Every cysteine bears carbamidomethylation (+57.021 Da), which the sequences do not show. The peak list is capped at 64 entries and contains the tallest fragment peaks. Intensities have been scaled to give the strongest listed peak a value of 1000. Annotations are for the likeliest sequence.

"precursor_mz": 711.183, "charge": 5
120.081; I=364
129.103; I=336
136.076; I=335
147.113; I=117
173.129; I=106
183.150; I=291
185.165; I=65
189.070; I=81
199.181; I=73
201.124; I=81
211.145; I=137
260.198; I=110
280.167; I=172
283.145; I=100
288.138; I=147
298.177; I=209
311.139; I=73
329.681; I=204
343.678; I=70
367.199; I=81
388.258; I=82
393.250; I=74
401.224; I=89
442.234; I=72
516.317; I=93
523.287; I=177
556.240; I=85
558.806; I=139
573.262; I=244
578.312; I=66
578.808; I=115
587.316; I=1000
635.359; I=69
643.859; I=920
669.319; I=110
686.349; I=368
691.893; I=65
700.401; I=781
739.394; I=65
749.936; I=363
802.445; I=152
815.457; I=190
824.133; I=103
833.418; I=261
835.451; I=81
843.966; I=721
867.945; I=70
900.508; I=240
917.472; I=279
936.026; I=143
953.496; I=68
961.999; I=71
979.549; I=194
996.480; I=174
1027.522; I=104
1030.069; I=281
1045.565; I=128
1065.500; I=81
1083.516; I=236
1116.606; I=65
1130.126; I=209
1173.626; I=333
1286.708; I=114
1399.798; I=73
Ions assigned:
120.081: imm. F
129.103: y_1-H2O
136.076: imm. Y
147.113: y_1
173.129: internal-IS-CO
183.150: internal-PI-CO
189.070: internal-GM
201.124: internal-IS
211.145: internal-PI
260.198: y_2
280.167: internal-SPI-H2O
283.145: internal-FY-CO
288.138: internal-GMV
298.177: internal-SPI
311.139: internal-FY
343.678: b_6++
388.258: y_3
401.224: internal-LGMV
516.317: y_4
523.287: y_9++
556.240: b_5-NH3
558.806: y_10++
573.262: b_5
578.312: y_11-H2O++
578.808: y_11-NH3++
587.316: y_11++
643.859: y_12++
669.319: b_6-NH3
686.349: b_6
691.893: y_13-NH3++
700.401: y_13++
749.936: y_14++
802.445: y_7
815.457: y_15++
833.418: b_7
835.451: y_16-NH3++
843.966: y_16++
867.945: b_16-H2O++
900.508: y_17++
917.472: y_8
936.026: y_18++
961.999: b_18++
979.549: y_19++
996.480: b_8
1027.522: b_19++
1030.069: y_20++
1045.565: y_9
1065.500: b_9-H2O
1083.516: b_9
1116.606: y_10
1130.126: y_22++
1173.626: y_11
1286.708: y_12
1399.798: y_13
Leading candidate: SKENNIFYSPISITSALGMVLLGAKDNTAQQIK (prob. 99%)
Modified residues: none; Cleavages seen: 24 of 32; From protein: Serpin B3 (SERPINB3, P29508); Position in protein: 22-54; Species: Homo sapiens; Neutral mass: 3550.879 Da

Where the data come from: Sample organism: Homo sapiens. The enzyme used for digestion was trypsin. MS2 fragmentation method: HCD.